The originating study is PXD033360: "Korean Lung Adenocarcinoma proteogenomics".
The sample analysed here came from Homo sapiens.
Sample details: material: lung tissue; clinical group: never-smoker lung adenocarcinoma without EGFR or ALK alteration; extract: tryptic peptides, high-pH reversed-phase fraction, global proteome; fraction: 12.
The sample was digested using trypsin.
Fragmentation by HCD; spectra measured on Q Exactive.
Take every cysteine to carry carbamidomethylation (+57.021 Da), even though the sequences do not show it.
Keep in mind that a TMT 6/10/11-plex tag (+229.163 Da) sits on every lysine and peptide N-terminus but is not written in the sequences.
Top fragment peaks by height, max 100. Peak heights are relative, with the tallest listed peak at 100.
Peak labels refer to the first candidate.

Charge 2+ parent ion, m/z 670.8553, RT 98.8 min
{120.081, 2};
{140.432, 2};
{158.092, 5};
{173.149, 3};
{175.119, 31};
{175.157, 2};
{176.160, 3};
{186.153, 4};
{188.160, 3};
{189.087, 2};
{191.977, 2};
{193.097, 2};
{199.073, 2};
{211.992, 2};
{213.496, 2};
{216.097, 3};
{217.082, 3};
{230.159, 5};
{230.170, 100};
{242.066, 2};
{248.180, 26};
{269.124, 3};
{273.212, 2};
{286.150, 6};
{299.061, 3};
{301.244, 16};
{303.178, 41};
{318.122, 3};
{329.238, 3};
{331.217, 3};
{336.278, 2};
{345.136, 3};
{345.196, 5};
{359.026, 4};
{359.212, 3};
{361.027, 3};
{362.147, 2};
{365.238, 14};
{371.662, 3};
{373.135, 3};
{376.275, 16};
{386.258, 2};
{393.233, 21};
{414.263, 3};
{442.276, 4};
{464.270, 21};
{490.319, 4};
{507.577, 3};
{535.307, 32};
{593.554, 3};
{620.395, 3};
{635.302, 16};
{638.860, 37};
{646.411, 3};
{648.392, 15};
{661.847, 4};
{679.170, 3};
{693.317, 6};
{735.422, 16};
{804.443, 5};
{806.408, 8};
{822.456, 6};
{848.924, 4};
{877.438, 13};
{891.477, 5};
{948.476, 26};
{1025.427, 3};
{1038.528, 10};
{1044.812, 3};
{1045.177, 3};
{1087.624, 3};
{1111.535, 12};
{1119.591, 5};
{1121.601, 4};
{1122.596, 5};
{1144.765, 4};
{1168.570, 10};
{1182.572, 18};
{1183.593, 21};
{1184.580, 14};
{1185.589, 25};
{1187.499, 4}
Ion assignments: 175.119 is y1 +R; 303.178 is y2 +Q; 693.317 is y6; 877.438 is y8 +AI; 948.476 is y9 +A; 393.233 is b1 +Y; 464.270 is b2 +A; 535.307 is b3 +A; 648.392 is b4 +I; 735.422 is b5 +S; 822.456 is b6 +S; 1038.528 is b8 +SE; 158.092 is y1-NH3; 286.150 is y2-NH3; 804.443 is b6-H2O; 891.477 is b7-H2O; 365.238 is a1; 620.395 is a4; 661.847 is parent-H2O++; 230.170 is whole tag
Shortlist:
1. YAAISSSEQR, probability 0.99
PTMs: only the fixed ones
Molecular formula: C54[13C]4H94N15[15N]O20
Monoisotopic mass: 1339.6935 Da
Mass error: +1.9 ppm
Explained intensity: 50%
Protein match: RNA polymerase II elongation factor ELL (ELL, P55199)
Position in protein: 513-522